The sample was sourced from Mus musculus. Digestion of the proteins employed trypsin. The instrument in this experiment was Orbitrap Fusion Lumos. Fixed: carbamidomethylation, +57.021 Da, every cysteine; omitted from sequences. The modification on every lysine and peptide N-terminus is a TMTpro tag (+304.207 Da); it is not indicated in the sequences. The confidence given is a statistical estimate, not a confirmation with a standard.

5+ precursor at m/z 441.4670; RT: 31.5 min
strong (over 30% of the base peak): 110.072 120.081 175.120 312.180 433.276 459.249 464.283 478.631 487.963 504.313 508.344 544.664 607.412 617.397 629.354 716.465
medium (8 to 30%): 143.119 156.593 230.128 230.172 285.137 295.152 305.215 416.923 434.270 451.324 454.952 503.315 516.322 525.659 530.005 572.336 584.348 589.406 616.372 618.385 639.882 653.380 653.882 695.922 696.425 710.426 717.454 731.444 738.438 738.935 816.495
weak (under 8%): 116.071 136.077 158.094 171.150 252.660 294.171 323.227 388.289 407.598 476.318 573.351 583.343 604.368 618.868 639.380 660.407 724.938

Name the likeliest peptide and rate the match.
1) EKRPEAAALGLFHR (secure, 99%)

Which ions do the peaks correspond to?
[(110.07, "imm H"), (120.08, "imm F"), (156.59, "y2^2"), (158.09, "y1-17"), (175.12, "y1"), (230.13, "y3^2"), (285.14, "int. FH"), (294.17, "y2-18"), (295.15, "y2-17"), (305.22, "cleaved tag"), (312.18, "y2"), (416.92, "b5^3"), (459.25, "y3"), (464.28, "b7^3"), (487.96, "b8^3"), (525.66, "b9^3"), (544.66, "b10^3"), (572.34, "y4"), (616.37, "b5-17^2"), (629.35, "y5"), (660.41, "b6^2"), (695.92, "b7^2"), (696.43, "b7^2 isotope"), (731.44, "b8^2"), (816.50, "b10^2")]

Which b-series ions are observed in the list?
b5, b6, b7, b8, b9 and b10.

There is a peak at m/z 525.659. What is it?
m/z 525.659 = b9^3; the first 9 residues (EKRPEAAAL), charge 3+.